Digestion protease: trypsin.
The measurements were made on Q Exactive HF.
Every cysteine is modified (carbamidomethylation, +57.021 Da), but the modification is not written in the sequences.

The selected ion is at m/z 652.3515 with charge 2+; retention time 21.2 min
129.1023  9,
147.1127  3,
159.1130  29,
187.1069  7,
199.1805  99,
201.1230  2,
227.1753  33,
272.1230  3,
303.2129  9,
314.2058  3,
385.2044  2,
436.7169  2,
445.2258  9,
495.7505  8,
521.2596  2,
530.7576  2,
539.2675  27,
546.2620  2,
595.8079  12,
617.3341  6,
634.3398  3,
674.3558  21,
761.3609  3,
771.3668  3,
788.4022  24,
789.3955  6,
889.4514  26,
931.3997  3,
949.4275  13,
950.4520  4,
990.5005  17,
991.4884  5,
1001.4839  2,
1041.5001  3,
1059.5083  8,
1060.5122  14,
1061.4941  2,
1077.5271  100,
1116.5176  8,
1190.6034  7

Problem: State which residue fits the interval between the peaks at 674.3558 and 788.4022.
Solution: The gap is 114.0464, which matches asparagine (N), residue mass 114.0429.

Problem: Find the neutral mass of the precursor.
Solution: Evaluating 2 × (m/z − 1.00728) gives 1302.688 Da.

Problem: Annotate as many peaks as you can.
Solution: y1 147.1127, y2 303.2129, y5 617.3341, y6 674.3558, y7 788.4022, y8 889.4514, y8^2+ 445.2258, y9 990.5005, y9^2+ 495.7505, y10 1077.5271, y10^2+ 539.2675, y11 1190.6034, y11^2+ 595.8079, b2 227.1753, b3 314.2058, b10 1001.4839, y1-18 129.1023, y7-17 771.3668, y8-17^2+ 436.7169, y10-18 1059.5083, y10-17 1060.5122, y10-17^2+ 530.7576, a2 199.1805, int IS 201.1230

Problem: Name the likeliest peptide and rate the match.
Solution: IISTTNGGQERK
Certainty: confident